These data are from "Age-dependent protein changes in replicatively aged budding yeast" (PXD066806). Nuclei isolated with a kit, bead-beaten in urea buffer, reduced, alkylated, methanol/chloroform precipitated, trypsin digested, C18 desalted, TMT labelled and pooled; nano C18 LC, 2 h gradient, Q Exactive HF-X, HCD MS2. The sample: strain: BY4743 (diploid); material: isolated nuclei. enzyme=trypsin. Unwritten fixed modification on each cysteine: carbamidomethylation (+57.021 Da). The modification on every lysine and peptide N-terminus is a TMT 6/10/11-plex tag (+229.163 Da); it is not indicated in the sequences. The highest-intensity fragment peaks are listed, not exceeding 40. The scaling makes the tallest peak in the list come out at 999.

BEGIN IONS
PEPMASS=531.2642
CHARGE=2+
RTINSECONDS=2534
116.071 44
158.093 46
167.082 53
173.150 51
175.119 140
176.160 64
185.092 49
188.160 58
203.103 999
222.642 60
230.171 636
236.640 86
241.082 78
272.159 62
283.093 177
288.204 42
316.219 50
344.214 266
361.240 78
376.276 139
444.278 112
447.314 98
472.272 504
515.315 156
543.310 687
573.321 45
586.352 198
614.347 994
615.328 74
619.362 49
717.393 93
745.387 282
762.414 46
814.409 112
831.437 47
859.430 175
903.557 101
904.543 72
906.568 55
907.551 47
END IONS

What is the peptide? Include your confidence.
NQAAMNPS
Match probability: 99%
Runners-up: none in contention

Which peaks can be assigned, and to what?
185.092,y2-H2O+
203.103,y2+
230.171,tag ion
316.219,a1+
344.214,b1+
444.278,a2+
472.272,b2+
515.315,a3+
543.310,b3+
586.352,a4+
614.347,b4+
717.393,a5+
745.387,b5+
831.437,a6+
859.430,b6+

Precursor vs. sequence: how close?
The error is -3.4 ppm, given a calculated m/z of 531.2660.

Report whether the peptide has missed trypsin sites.
Zero missed sites.

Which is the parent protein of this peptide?
Heat shock protein SSA1 (SSA1, P10591), residues 55 to 62.

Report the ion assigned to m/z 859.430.
The ion observed at m/z 859.430 is b6+. It represents the first 6 residues (NQAAMN), charge 1+.